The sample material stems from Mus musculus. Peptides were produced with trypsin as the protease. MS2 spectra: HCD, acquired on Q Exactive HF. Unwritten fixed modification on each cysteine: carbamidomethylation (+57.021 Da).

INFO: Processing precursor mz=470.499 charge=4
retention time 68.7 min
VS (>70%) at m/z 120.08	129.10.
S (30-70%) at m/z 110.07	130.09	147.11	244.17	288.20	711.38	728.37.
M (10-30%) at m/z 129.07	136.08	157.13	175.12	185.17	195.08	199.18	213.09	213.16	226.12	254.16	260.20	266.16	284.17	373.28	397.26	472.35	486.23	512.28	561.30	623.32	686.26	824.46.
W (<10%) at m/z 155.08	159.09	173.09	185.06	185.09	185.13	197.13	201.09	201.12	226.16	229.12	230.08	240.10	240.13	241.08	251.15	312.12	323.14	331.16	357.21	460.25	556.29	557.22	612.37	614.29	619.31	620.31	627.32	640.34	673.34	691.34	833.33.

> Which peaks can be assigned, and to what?
147.11 y1; 284.17 y2; 397.26 y3; 512.28 y4; 640.34 y5; 711.38 y6; 824.46 y7; 230.08 b2; 486.23 b4; 614.29 b5; 129.10 y1-H2O; 130.09 y1-NH3; 266.16 y2-H2O; 623.32 y5-NH3; 110.07 H immonium

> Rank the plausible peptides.
DNKQQLQEALAQDLHK (very strong)
Likely co-fragmented peptide: KLDDFVETGDIR (3+), giving 175.12 y1; 288.20 y2; 357.21 b3; 460.25 y4; 561.30 y5; 619.31 b5